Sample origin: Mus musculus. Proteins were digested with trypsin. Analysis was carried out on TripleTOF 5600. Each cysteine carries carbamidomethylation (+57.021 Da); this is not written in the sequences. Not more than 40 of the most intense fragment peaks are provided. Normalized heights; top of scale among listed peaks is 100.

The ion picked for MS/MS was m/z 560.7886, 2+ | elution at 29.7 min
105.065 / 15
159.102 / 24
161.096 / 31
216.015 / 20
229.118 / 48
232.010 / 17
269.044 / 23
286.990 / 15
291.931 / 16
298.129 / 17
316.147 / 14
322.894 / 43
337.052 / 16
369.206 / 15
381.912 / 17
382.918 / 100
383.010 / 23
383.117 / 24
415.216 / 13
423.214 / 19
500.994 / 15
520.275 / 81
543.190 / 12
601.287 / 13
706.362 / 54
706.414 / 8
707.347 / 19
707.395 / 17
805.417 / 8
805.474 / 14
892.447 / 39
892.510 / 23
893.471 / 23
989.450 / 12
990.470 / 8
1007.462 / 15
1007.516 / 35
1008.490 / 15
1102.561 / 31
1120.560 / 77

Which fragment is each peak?
423.214 (y3); 520.275 (y4); 706.362 (y5); 805.417 (y6); 892.447 (y7); 1007.462 (y8); 229.118 (b2); 316.147 (b3); 415.216 (b4); 601.287 (b5); 989.450 (y8-H2O); 990.470 (y8-NH3); 1120.560 (parent)

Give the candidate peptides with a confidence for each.
IDSVWPFEK
Estimated probability: 0.99

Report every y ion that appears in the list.
y3, y4, y5, y6, y7 and y8.

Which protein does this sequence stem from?
Synaptic vesicle membrane protein VAT-1 homolog (Vat1, Q62465), residues 371 to 379.

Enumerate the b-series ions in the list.
b2, b3, b4 and b5.